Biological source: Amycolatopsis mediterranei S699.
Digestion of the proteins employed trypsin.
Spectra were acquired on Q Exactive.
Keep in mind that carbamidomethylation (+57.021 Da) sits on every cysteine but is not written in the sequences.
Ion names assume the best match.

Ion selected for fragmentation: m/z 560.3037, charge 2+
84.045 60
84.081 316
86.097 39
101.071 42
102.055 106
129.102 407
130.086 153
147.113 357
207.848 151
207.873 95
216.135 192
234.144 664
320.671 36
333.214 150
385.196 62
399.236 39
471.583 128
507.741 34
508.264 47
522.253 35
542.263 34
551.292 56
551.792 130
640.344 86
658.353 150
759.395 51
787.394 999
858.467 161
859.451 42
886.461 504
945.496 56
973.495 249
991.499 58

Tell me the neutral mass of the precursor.
Multiplying (m/z − 1.00728) by 2 gives a neutral mass of 1118.593 Da.

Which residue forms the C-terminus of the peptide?
Lysine, written K.

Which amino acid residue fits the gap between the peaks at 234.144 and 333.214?
The residue mass of valine (V) is 99.068, which matches the gap of 99.070.

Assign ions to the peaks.
84.045  immonium E-H2O
84.081  immonium K-NH3
86.097  immonium L/I
102.055  immonium E
129.102  y1-H2O
130.086  y1-NH3
147.113  y1
216.135  y2-H2O
234.144  y2
320.671  b6-H2O++
333.214  y3
385.196  b7-H2O++
399.236  b3
551.292  precursor-H2O++
551.792  precursor-NH3++
640.344  b6-H2O
658.353  b6
759.395  a7
787.394  b7
858.467  a8
886.461  b8
945.496  y9-H2O
973.495  b9

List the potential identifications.
1) RLEGTTEVSK 0.99

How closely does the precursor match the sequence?
Against the calculated m/z of 560.3039, the error is -0.3 ppm.

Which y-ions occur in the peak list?
y1, y2 and y3.

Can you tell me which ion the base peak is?
Ion b7 is the peak at m/z 787.394: the first 7 residues (RLEGTTE), charge 1+.

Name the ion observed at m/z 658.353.
m/z 658.353 is identified as b6, representing the first 6 residues (RLEGTT), charge 1+.